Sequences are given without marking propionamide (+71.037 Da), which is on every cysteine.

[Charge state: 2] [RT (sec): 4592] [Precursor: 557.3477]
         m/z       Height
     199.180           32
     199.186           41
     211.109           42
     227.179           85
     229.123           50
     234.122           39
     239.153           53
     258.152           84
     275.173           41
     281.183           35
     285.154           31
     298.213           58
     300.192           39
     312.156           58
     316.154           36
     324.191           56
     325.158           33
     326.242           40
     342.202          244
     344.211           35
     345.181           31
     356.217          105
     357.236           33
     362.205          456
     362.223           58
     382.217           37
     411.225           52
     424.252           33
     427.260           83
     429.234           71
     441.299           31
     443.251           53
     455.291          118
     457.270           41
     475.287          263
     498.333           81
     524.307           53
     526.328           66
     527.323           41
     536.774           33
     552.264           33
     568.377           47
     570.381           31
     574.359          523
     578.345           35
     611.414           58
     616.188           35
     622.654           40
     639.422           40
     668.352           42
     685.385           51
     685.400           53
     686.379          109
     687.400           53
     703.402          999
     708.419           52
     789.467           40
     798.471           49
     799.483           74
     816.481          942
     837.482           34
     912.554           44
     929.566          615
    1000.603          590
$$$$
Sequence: IALLEVLSQK
P(correct): 99%
Modified residues: none
Precursor mass error: +0.3 ppm
Cleavages seen: 8 of 9
Observed mass: 1112.681 Da
Specificity: one end was not made by the enzyme
Annotation:
275.173,y2
362.205,y3
475.287,y4
574.359,y5
703.402,y6
816.481,y7
929.566,y8
1000.603,y9
298.213,b3
345.181,y3-NH3
457.270,y4-H2O
685.385,y6-H2O
686.379,y6-NH3
798.471,y7-H2O
912.554,y8-NH3
300.192,int. VLS
324.191,int. LEV-H2O
342.202,int. LEV
356.217,int. LLE
429.234,int. EVLS
455.291,int. LLEV

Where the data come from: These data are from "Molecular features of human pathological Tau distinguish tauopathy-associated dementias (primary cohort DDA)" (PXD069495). The sample under study is from Homo sapiens. Sample conditions: material: cerebral cortex; clinical group: Alzheimer disease; extract: sarkosyl-insoluble fraction. The protease here was trypsin. Note that the instrument was timsTOF Pro.